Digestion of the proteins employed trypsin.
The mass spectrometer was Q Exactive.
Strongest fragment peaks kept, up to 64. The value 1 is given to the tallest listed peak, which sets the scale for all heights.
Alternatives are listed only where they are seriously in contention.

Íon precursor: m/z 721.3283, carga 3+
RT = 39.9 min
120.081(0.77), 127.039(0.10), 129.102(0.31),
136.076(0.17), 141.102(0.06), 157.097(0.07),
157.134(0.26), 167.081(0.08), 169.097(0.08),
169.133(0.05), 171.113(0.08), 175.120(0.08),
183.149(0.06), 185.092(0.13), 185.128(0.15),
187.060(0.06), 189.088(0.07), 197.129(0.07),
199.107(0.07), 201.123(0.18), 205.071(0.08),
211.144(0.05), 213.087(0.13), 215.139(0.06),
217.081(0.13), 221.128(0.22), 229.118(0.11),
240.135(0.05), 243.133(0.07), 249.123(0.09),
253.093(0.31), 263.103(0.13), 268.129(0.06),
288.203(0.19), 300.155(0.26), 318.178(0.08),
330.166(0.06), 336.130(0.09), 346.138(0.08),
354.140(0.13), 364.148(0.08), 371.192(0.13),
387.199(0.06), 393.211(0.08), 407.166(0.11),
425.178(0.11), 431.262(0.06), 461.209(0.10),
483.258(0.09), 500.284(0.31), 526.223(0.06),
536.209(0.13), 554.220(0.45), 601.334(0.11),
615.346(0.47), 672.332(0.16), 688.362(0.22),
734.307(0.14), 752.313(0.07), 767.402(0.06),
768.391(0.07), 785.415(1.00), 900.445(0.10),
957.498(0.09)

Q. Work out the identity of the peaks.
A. 288.203 -> y2; 500.284 -> y4; 601.334 -> y5; 688.362 -> y6; 785.415 -> y7; 393.211 -> y7 2+; 900.445 -> y8; 253.093 -> b2; 354.140 -> b3; 425.178 -> b4; 554.220 -> b5; 752.313 -> b7; 483.258 -> y4-NH3; 767.402 -> y7-H2O; 768.391 -> y7-NH3; 336.130 -> b3-H2O; 407.166 -> b4-H2O; 536.209 -> b5-H2O; 734.307 -> b7-H2O; 526.223 -> a5; 157.097 -> int PS-CO; 167.081 -> int PS-H2O; 171.113 -> int PT-CO; 185.092 -> int PS; 189.088 -> int ST; 199.107 -> int PT; 213.087 -> int DP; 217.081 -> int DT; 221.128 -> int TF-CO; 249.123 -> int TF; 263.103 -> int FD; 346.138 -> int TFD-H2O; 364.148 -> int TFD; 120.081 -> immonium F

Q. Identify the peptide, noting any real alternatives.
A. DHTAEPTFDTFDPSTPDRL, 99%

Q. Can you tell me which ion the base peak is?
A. It is y7 at m/z 785.415: the last 7 residues (PSTPDRL), charge 1+.

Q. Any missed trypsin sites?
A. 1 missed: after R18.